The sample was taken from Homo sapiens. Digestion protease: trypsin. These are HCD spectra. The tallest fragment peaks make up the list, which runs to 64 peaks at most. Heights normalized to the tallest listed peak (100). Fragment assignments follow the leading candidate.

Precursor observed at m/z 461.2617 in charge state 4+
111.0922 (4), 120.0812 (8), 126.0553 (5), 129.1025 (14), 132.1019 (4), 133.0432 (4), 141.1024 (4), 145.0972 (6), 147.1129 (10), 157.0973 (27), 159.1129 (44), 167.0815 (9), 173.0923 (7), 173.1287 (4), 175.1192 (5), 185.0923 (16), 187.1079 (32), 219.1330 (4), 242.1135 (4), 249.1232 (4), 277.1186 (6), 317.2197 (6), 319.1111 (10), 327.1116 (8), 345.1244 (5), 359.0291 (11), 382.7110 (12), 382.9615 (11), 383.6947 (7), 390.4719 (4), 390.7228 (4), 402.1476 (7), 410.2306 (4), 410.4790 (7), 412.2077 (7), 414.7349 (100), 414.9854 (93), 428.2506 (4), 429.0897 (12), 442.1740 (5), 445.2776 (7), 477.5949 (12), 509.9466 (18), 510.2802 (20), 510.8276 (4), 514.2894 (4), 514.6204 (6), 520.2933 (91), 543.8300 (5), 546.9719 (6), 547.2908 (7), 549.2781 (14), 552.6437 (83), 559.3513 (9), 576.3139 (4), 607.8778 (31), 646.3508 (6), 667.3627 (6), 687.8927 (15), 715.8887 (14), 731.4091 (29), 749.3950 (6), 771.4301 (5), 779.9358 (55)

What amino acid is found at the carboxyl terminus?
K = lysine.

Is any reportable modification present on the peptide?
Yes. To report: carbamidomethylation on C6.

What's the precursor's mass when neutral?
In daltons, 1841.018, from (m/z − 1.00728) × 4.

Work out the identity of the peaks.
  147.1129 y1 +K
  510.8276 y8++
  559.3513 y9++ +P
  607.8778 y10++ +P
  687.8927 y11++ +C(+57.02)
  731.4091 y12++ +S
  779.9358 y13++ +P
  520.2933 y13+++
  390.4719 y13++++
  552.6437 y14+++ +P
  414.7349 y14++++
  187.1079 b2 +VS
  129.1025 y1-H2O
  159.1129 a2
  157.0973 internal SP-CO
  167.0815 internal SP-H2O
  185.0923 internal SP
  327.1116 internal PSC(+57.02)-H2O
  345.1244 internal PSC(+57.02)
  442.1740 internal PPSC(+57.02)
  133.0432 Imm-C(cam)
  390.7228 y13++++ isotope
  414.9854 y14++++ isotope

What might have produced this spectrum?
VSPPSC(+57.02)PPHRLPTLRK, probability 99%